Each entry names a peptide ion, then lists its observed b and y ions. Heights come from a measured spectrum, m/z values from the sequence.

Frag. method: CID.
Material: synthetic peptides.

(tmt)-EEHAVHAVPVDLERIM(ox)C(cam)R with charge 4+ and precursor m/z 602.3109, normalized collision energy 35
313.161, 18 b3^2+
335.150, 2 y2
348.679, 22 b4^2+
359.213, 5 b1
376.189, 10 y5^2+
398.214, 8 b5^2+
435.553, 2 y10^3+
466.743, 48 b6^2+
488.255, 22 b2
497.252, 52 y7^2+
502.262, 60 b7^2+
537.941, 100 y13^3+
551.796, 27 b8^2+
552.625, 22 b13^3+
570.964, 15 y14^3+
594.643, 5 y15^3+
625.314, 15 b3
640.329, 15 y16^3+
652.826, 62 y10^2+
683.344, 5 y17^3+
691.365, 5 b16^3+
696.351, 25 b4
702.360, 35 y11^2+
707.370, 30 b11^2+
737.879, 65 y12^2+
751.370, 10 y5
795.420, 50 b5
806.408, 43 y13^2+
828.433, 2 b13^2+
855.943, 5 y14^2+

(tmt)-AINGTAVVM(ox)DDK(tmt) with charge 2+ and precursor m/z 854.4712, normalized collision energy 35
301.207, 16 b1
376.276, 100 y1
414.291, 20 b2
476.255, 1 y6^2+
491.303, 66 y2
528.334, 17 b3
585.356, 7 b4
590.808, 2 y9^2+
606.330, 11 y3
647.829, 1 y10^2+
686.403, 23 b5
704.371, 2 y11^2+
753.365, 13 y4
757.441, 36 b6
856.509, 8 b7
951.502, 9 y6
955.577, 26 b8
1022.539, 9 y7
1102.613, 4 b9
1123.587, 5 y8
1180.608, 10 y9
1217.640, 31 b10
1294.651, 13 y10
1332.667, 37 b11
1407.735, 4 y11

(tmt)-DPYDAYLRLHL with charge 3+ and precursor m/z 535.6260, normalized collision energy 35
269.161, 6 y2
269.677, 1 y4^2+
326.219, 2 y5^2+
345.197, 25 b1
382.245, 5 y3
407.750, 12 y6^2+
442.250, 13 b2
443.269, 63 y7^2+
500.782, 9 y8^2+
538.346, 1 y4
605.313, 11 b3
612.317, 36 b8^2+
630.840, 32 y10^2+
651.430, 28 y5
668.859, 100 b9^2+
720.340, 58 b4
737.388, 85 b10^2+
791.377, 27 b5
814.493, 16 y6
885.531, 6 y7
954.441, 5 b6
1000.557, 3 y8

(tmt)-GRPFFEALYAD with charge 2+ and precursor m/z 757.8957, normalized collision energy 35
368.145, 2 y3
417.745, 2 b5^2+
443.293, 2 b2
482.266, 16 b6^2+
517.785, 21 b7^2+
574.327, 55 b8^2+
614.803, 1 y10^2+
655.858, 100 b9^2+
681.309, 1 y6
687.414, 2 b4
691.377, 62 b10^2+
834.482, 2 b5
963.525, 4 b6
1034.562, 7 b7
1072.499, 1 y9
1147.646, 17 b8
1310.709, 3 b9

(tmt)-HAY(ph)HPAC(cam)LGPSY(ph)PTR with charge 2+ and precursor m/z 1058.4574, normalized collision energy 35
367.229, 10 b1
373.219, 12 y3
429.181, 1 y7^2+
438.266, 11 b2
573.741, 2 b7^2+
601.257, 16 y10^2+
616.249, 9 y4
649.784, 2 y11^2+
681.296, 20 b3
703.281, 9 y5
707.320, 3 b10^2+
718.313, 3 y12^2+
750.836, 4 b11^2+
800.334, 25 y6
818.355, 42 b4
839.828, 51 y13^2+
857.355, 22 y7
872.351, 10 b12^2+
875.346, 8 y14^2+
915.408, 9 b5
920.878, 4 b13^2+
970.439, 100 y8
971.401, 15 b14^2+
986.445, 81 b6
1130.470, 9 y9
1146.475, 10 b7
1201.507, 5 y10
1259.559, 34 b8
1298.560, 51 y11
1316.581, 24 b9
1413.634, 3 b10
1435.619, 3 y12
1500.666, 2 b11
1678.648, 5 y13
1743.695, 7 b12
1749.686, 7 y14
1941.796, 11 b14

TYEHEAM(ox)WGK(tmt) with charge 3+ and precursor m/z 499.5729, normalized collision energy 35
188.642, 1 y1^2+
217.152, 1 y2^2+
265.118, 7 b2
266.114, 3 b4^2+
310.192, 28 y3^2+
366.153, 10 b6^2+
376.276, 58 y1
383.710, 36 y4^2+
394.161, 4 b3
419.228, 4 y5^2+
433.297, 100 y2
439.671, 45 b7^2+
483.749, 28 y6^2+
531.220, 8 b4
532.711, 53 b8^2+
552.279, 10 y7^2+
561.221, 37 b9^2+
616.800, 59 y8^2+
619.377, 62 y3
660.262, 8 b5
698.332, 6 y9^2+
731.299, 13 b6
766.412, 1 y4
878.335, 29 b7

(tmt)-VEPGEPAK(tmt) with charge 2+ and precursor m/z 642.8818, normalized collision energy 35
329.239, 24 b1
376.276, 17 y1
414.245, 2 y6^2+
447.313, 2 y2
458.281, 80 b2
544.366, 68 y3
555.334, 3 b3
612.355, 12 b4
673.408, 4 y4
730.430, 5 y5
741.398, 40 b5
827.482, 100 y6
838.451, 1 b6
909.488, 5 b7
956.525, 16 y7

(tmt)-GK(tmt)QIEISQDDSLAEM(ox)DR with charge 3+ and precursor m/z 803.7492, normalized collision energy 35
386.758, 9 b3^2+
443.300, 18 b4^2+
507.821, 73 b5^2+
564.363, 45 b6^2+
607.879, 18 b7^2+
637.261, 9 y5
671.908, 27 b8^2+
729.422, 100 b9^2+
750.345, 18 y6
786.935, 91 b10^2+
830.451, 18 b11^2+
837.377, 36 y7
886.993, 18 b12^2+
922.512, 27 b13^2+
952.404, 18 y8
987.033, 18 b14^2+
1067.431, 9 y9
1118.064, 27 b16^2+
1127.719, 36 b6
1282.522, 9 y11